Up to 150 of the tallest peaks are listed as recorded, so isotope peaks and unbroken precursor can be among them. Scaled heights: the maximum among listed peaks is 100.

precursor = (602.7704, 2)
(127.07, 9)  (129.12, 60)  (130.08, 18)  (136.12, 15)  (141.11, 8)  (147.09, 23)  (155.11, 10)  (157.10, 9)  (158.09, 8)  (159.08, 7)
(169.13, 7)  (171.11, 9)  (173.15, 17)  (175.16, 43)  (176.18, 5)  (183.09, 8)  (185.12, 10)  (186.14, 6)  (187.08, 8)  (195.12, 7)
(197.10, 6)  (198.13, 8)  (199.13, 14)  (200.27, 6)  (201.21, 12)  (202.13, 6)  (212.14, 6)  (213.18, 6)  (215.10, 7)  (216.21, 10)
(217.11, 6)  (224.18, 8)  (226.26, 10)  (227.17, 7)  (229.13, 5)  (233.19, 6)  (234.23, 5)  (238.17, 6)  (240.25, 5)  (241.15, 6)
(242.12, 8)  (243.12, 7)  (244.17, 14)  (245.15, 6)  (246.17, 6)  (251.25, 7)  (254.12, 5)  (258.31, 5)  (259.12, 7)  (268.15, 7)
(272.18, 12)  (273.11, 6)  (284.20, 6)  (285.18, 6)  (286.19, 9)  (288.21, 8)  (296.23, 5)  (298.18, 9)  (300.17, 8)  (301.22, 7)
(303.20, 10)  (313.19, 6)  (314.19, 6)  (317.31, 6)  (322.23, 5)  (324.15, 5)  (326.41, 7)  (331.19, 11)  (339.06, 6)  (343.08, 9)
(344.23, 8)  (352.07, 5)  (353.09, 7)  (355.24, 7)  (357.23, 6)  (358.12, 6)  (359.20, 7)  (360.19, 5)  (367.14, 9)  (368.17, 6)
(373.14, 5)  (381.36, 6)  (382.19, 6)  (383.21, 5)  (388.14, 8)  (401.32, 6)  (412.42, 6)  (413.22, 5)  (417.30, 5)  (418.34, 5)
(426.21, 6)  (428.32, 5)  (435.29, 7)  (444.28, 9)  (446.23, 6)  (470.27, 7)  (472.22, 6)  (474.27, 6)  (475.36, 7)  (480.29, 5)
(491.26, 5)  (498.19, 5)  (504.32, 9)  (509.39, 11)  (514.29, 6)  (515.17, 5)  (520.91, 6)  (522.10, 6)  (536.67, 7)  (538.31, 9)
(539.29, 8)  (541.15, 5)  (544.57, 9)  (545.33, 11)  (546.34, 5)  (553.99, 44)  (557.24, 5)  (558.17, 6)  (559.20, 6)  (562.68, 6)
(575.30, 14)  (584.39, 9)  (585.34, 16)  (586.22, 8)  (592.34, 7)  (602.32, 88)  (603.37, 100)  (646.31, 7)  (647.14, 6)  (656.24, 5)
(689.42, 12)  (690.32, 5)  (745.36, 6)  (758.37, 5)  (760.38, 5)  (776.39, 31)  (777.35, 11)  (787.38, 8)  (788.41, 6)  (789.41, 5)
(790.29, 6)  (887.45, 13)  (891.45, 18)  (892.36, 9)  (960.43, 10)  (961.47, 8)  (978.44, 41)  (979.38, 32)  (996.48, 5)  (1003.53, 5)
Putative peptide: KSDSNAS(+79.97)FLR
P(correct): 98%
Precursor mass error: -1.9 ppm; Matched intensity: 23%; Protein: Ankyrin-2 (Ank2, Q8C8R3); Organism: Mus musculus; Neutral mass: 1203.526 Da; Residues whose order the peaks leave open: K1-S2, N5-S7
Fragment ions: 553.99 (precursor-H3PO4(2+)), 175.16 (y1), 978.44 (y9-H3PO4), 979.38 (y9-H3PO4 isotope), 776.39 (y7-H3PO4), 891.45 (y8-H3PO4), 585.34 (b6-H2O or y4-NH3), 199.13 (b2-NH3), 689.42 (y6-H3PO4), 777.35 (y7-H3PO4 isotope), 331.19 (b3), 216.21 (b2), 303.20 (a3), 892.36 (y8-H3PO4 isotope), 288.21 (y2), 198.13 (b2-H2O), 787.38 (y6), 435.29 (y3), 314.19 (b3-NH3), 313.19 (b3-H2O), 514.29 (b5-H2O), 690.32 (y6-H3PO4 isotope)

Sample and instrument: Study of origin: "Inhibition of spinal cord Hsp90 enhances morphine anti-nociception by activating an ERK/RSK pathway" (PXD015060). This one is from Mus musculus. Sample conditions: material: spinal cord lysate; extract: SDS-PAGE gel slice, in-gel trypsin digest. Mass spectrometer used: Orbitrap Fusion Lumos. Expect fragment mass errors of up to 0.5 m/z.